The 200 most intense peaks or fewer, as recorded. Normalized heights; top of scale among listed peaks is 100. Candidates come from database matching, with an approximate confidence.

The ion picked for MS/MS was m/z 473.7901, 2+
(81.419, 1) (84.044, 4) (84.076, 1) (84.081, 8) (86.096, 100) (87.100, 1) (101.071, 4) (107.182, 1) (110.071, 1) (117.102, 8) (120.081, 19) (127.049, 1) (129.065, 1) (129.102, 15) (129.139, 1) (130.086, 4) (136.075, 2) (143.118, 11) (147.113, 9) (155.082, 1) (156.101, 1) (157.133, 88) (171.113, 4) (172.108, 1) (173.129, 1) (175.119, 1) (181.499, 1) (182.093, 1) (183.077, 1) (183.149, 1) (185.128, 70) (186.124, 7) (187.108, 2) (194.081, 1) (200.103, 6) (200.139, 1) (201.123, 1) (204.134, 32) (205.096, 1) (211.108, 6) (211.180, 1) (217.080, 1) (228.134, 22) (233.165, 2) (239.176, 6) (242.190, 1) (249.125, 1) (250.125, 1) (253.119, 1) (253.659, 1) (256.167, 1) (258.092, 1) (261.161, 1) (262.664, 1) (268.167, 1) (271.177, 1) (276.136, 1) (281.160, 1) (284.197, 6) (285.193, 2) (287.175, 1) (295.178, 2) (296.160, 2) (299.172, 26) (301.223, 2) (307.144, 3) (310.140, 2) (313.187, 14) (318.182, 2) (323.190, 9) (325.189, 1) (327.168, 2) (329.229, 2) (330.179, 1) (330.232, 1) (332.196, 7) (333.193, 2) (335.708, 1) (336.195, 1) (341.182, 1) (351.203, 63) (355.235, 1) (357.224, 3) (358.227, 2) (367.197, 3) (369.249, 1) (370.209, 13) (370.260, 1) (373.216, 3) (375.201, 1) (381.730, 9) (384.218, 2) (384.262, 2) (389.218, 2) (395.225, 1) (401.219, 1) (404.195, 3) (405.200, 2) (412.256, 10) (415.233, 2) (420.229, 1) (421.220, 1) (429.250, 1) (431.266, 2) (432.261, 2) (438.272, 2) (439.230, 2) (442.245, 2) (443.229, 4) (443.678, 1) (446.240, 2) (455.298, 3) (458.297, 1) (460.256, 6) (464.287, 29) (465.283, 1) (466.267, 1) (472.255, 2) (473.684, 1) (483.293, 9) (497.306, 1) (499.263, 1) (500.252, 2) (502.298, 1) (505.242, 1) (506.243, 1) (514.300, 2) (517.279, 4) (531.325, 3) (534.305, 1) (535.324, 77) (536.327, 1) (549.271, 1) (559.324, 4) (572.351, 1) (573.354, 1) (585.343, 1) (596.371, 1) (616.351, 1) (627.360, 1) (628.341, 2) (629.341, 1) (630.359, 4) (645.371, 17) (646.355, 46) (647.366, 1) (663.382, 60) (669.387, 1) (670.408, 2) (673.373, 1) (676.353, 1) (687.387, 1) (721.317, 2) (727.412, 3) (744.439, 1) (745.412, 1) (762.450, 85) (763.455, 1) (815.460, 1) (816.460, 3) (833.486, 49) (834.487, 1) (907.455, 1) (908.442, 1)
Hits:
- LAVQALFGK 99%
PTMs: none | Formula: C45H75N11O11 | Calculated mass: 945.5648 Da | Precursor error: +0.9 ppm | Matched intensity: 83% | Backbone bonds with an ion: 8 of 8 | Source protein: Armadillo-like repeats domain-containing protein (KIW84_063209, A0A9D4W7Y8) | Protein's organism: Pisum sativum | Order taken from the database: none
Labelled peaks: [(86.096, "imm. L/I"), (157.133, "a2"), (762.450, "y7"), (535.324, "y5"), (185.128, "b2"), (351.203, "y3"), (663.382, "y6"), (833.486, "y8"), (646.355, "y6-NH3"), (204.134, "y2"), (464.287, "y4"), (299.172, "int(AVQ)"), (228.134, "int(VQ)"), (120.081, "imm. F"), (129.102, "y1-H2O"), (313.187, "int(QAL)"), (370.209, "int(AVQA)"), (143.118, "int(AV-CO)"), (412.256, "b4"), (147.113, "y1"), (381.730, "y7++"), (483.293, "b5"), (84.081, "imm. K-NH3"), (332.196, "y6++"), (186.124, "y2-H2O"), (460.256, "int(QALF)"), (284.197, "b3"), (200.103, "int(QA)"), (84.044, "imm. Q-NH3"), (130.086, "y1-NH3"), (171.113, "int(AV)"), (101.071, "imm. Q"), (816.460, "y8-NH3"), (455.298, "a5"), (373.216, "y7-NH3++"), (233.165, "int(LF-CO)"), (333.193, "y3-H2O"), (384.262, "a4"), (389.218, "int(ALFG)"), (187.108, "y2-NH3"), (318.182, "int(LFG)"), (466.267, "b5-NH3"), (261.161, "int(LF)"), (172.108, "int(QA-CO)"), (763.455, "y7 isotope"), (536.327, "y5 isotope"), (834.487, "y8 isotope"), (596.371, "b6"), (200.139, "int(VQ-CO)"), (205.096, "int(FG)"), (395.225, "b4-NH3"), (87.100, "imm. L/I isotope"), (268.167, "y5++")]
Further peaks fit a co-eluting peptide: RTVVGDLLKPLNSEYGK (4+, m/z 473.02): b3 357.224, y3 367.197, b6 628.341, y8 907.455

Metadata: The sample analysed here came from Lathyrus oleraceus. Recorded for this sample: material: chloroplast membrane fraction; extract: sucrose gradient membrane fraction, in-gel tryptic digest. The proteins had been digested by trypsin. Tandem mass spectra were obtained on Orbitrap Eclipse.